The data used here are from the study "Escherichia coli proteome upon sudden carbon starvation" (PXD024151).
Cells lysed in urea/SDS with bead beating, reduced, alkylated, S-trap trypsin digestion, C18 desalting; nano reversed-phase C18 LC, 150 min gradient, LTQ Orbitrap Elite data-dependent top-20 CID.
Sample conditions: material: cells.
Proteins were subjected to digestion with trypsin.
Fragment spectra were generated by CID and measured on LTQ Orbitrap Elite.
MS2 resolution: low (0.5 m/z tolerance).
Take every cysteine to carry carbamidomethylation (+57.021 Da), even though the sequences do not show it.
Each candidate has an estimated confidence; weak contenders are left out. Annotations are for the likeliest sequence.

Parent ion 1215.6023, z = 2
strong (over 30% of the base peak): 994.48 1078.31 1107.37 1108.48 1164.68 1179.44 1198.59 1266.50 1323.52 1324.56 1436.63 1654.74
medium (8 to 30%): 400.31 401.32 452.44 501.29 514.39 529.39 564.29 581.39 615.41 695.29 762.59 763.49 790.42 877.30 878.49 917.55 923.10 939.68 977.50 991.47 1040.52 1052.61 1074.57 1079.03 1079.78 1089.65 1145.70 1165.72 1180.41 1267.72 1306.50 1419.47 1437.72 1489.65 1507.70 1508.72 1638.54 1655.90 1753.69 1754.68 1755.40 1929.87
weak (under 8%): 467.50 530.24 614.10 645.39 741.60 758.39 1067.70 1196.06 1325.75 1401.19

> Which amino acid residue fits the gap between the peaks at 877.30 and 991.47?
It works out to 114.17, which fits asparagine (N) (residue mass 114.04).

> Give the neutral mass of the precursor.
2429.190 Da, where the mass equals 2 times (m/z − 1.00728).

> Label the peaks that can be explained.
mz,ion
400.31,y4
501.29,y5 +T
615.41,y6 +N
762.59,y7 +F
877.30,y8 +D
991.47,y9 +N
1078.31,y10 +S
1179.44,y11 +T
1266.50,y12 +S
1323.52,y13 +G
1436.63,y14 +L
1507.70,y15 +A
1654.74,y16 +M[+15.9949]
1753.69,y17 +V
564.29,b5
994.48,b9
1107.37,b10 +L
1164.68,b11 +G
1929.87,b18
581.39,y11-H2O^2+
1306.50,y13-NH3
1489.65,y15-H2O
758.39,b7-H2O
1089.65,b10-H2O
763.49,y7 iso1
878.49,y8 iso1
1108.48,b10 iso1
1165.72,b11 iso1
1180.41,y11 iso1
1324.56,y13 iso1
1437.72,y14 iso1
1508.72,y15 iso1
1655.90,y16 iso1

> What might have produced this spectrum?
IAYDTLVM[+15.9949]ALGSTSNDFNTPGVK
How sure: secure

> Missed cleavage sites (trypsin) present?
Zero missed sites.

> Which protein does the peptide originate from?
Type II NADH:quinone oxidoreductase (ndh, P00393), residues 113 to 135.

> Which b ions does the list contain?
b5, b9, b10, b11 and b18.